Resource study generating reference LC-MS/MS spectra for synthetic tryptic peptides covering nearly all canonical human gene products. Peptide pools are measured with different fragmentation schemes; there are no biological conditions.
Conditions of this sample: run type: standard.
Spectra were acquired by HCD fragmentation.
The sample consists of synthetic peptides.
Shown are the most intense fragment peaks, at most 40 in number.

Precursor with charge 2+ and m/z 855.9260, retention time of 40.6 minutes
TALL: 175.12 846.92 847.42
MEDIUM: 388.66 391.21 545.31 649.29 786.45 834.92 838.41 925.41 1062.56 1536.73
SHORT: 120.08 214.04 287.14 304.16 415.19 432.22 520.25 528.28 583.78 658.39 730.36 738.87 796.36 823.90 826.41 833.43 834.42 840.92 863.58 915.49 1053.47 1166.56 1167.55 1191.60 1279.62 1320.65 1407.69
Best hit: FSREEFEQILQER
Match confidence: 99%
Modifications: none | Monoisotopic mass: 1709.8373 Da | Matched intensity: 84%
What each peak is: 120.08 is imm(F), 175.12 is y1+, 287.14 is y2-NH3+, 304.16 is y2+, 391.21 is b3+, 415.19 is y3-NH3+, 432.22 is y3+, 520.25 is b4+, 528.28 is y4-NH3+, 545.31 is y4+, 583.78 is b9++, 649.29 is b5+, 658.39 is y5+, 730.36 is y11-NH3++, 738.87 is y11++, 786.45 is y6+, 796.36 is b6+, 846.92 is precursor-H2O++, 847.42 is precursor-NH3++, 915.49 is y7+, 925.41 is b7+, 1053.47 is b8+, 1062.56 is y8+, 1166.56 is b9+, 1191.60 is y9+, 1279.62 is b10+, 1320.65 is y10+, 1407.69 is b11+, 1536.73 is b12+